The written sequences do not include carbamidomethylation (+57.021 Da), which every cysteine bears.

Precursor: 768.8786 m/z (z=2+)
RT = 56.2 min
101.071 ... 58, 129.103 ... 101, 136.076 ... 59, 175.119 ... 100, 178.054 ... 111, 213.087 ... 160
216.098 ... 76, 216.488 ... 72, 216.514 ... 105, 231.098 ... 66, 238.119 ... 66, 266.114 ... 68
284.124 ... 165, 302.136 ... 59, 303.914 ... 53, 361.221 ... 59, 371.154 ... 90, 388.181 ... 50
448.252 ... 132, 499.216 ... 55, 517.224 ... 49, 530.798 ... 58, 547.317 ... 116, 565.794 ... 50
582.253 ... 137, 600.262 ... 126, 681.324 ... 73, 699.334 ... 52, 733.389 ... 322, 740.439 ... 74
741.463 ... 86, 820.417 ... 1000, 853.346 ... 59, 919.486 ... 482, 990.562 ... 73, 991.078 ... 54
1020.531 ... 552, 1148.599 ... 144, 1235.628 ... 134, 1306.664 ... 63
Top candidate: ETASQTVSGEVSSVR
How sure: 0.99
Modifications: none
Theoretical neutral mass: 1535.7427 Da
Intensity explained: 77%
Backbone bonds with an ion: 11 of 14
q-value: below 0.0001
Protein match: Serine/threonine-protein phosphatase 4 regulatory subunit 2 (Ppp4r2, Q0VGB7)
Protein positions: 258-272
Organism: Mus musculus
Measured neutral mass: 1535.743 Da
Residues the ladder does not order: E1-T2, G9-E10, S13-V14
Assigned peaks:
y1	175.119
y3	361.221
y4	448.252
y5	547.317
y7	733.389
y8	820.417
y9	919.486
y10	1020.531
y11	1148.599
y12	1235.628
y13	1306.664
b2	231.098
b3	302.136
b5	517.224
y11-H2O++	565.794
b2-H2O	213.087
b3-H2O	284.124
b4-H2O	371.154
b5-H2O	499.216
b6-H2O	600.262
b7-H2O	699.334
int SQ	216.098
int TASQ	388.181
Imm-Q	101.071

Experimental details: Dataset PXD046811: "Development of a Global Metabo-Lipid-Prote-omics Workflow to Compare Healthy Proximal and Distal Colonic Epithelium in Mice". Sample origin: Mus musculus. Sample conditions: genotype: wild type; health: healthy. Digestion was done with trypsin. These are HCD spectra acquired on Q Exactive HF-X.